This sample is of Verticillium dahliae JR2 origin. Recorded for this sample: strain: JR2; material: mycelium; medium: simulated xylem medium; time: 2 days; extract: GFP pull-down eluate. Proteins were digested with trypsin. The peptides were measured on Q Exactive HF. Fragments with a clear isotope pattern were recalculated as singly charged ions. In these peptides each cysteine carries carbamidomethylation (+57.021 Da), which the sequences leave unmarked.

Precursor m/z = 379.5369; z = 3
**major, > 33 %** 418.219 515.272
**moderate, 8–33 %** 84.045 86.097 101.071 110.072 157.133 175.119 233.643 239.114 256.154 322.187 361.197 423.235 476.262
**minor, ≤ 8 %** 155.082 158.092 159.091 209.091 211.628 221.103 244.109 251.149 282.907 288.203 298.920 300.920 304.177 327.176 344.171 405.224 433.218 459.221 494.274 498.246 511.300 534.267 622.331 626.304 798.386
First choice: AIHTAQPGWR
Confidence: near certain, 99%
PTMs: none
Chemical formula: C51H77N17O13
Mass error: +0.2 ppm
Share of listed intensity explained: 84%
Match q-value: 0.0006
Identified fragments:
m/z 175.119: y1
m/z 361.197: y2
m/z 418.219: y3
m/z 515.272: y4
m/z 322.187: b3
m/z 423.235: b4
m/z 494.274: b5
m/z 622.331: b6
m/z 158.092: y1-NH3
m/z 344.171: y2-NH3
m/z 498.246: y4-NH3
m/z 626.304: y5-NH3
m/z 798.386: y7-NH3
m/z 304.177: b3-H2O
m/z 405.224: b4-H2O
m/z 476.262: b5-H2O
m/z 157.133: a2
m/z 155.082: internal-PG
m/z 221.103: internal-HT-H2O
m/z 239.114: internal-HT
m/z 244.109: internal-GW
m/z 251.149: internal-IH
m/z 84.045: immonium Q-NH3
m/z 86.097: immonium L/I
m/z 101.071: immonium Q
m/z 110.072: immonium H
m/z 159.091: immonium W